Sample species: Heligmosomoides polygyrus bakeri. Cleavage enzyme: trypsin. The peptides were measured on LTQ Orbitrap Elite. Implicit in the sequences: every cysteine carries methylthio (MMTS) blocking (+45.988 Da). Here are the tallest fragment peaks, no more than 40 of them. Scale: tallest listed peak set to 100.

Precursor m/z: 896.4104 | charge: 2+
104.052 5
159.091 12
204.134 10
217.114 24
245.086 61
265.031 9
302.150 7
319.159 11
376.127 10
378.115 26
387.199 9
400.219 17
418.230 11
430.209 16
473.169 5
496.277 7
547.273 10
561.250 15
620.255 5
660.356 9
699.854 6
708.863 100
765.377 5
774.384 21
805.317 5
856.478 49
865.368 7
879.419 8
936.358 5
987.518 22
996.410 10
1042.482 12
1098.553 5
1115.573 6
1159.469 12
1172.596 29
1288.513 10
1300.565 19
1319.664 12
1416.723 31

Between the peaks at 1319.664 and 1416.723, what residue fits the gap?
Measured gap 97.059 versus residue mass 97.053: a match to proline (P).

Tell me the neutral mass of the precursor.
Computed: 1790.806 Da. Method: (m/z − 1.00728) × 2.

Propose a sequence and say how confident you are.
DEMPFGQMPVLEVDGK
Assignment confidence: fairly confident

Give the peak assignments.
104.05 is immonium M, 204.13 is y2, 302.15 is int. PFG, 319.16 is y3, 400.22 is y4-H2O, 418.23 is y4, 430.21 is int. PFGQ, 473.17 is b4, 547.27 is y5, 561.25 is int. PFGQM, 660.36 is y6, 699.85 is y13-H2O++, 708.86 is y13++, 765.38 is y14-H2O++, 774.38 is y14++, 805.32 is b7, 856.48 is y8, 936.36 is b8, 987.52 is y9, 1098.55 is y10-NH3, 1115.57 is y10, 1172.60 is y11, 1319.66 is y12, 1416.72 is y13

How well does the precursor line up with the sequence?
We calculate m/z 896.4182, so the error is -8.7 ppm.

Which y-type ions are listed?
y2, y3, y4, y5, y6, y8, y9, y10, y11, y12, y13 and y14.

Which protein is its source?
GST N-terminal domain-containing protein (HPBE_LOCUS19798, A0A183GCB3), residues 49 to 64.

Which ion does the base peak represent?
mz=708.863; ion=y13++; description=the last 13 residues (PFGQMPVLEVDGK), charge 2+